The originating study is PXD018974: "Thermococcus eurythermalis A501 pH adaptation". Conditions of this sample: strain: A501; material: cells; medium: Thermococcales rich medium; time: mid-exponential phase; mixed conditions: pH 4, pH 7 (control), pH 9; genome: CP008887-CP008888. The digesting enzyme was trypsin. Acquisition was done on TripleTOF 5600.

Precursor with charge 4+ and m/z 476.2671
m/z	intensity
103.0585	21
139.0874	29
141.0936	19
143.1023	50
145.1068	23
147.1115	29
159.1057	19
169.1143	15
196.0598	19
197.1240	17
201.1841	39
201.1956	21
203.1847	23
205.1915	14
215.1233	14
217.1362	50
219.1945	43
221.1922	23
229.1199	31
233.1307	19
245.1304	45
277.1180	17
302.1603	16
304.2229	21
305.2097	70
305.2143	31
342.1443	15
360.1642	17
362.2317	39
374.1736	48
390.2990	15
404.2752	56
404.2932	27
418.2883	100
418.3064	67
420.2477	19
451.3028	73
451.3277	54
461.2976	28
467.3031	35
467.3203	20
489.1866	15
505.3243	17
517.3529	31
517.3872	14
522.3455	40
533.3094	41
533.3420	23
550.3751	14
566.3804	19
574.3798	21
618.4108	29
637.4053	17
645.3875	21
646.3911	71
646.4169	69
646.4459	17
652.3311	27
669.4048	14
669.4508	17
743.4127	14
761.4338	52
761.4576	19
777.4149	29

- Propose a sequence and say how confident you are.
  [iTRAQ8plex]-VEIDPFEM[Oxidation]AVK[iTRAQ8plex] - 98%

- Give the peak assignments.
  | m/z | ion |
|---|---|
| 305.2097 | cleaved tag |
| 404.2752 | b1 |
| 451.3277 | y1 |
| 505.3243 | a2 |
| 533.3094 | b2 |
| 533.3420 | y2-NH3 |
| 550.3751 | y2 |
| 618.4108 | a3 |
| 646.4169 | b3 |
| 743.4127 | b4-H2O |
| 761.4338 | b4 |

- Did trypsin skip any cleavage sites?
  None present.

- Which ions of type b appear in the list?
  b1, b2, b3 and b4.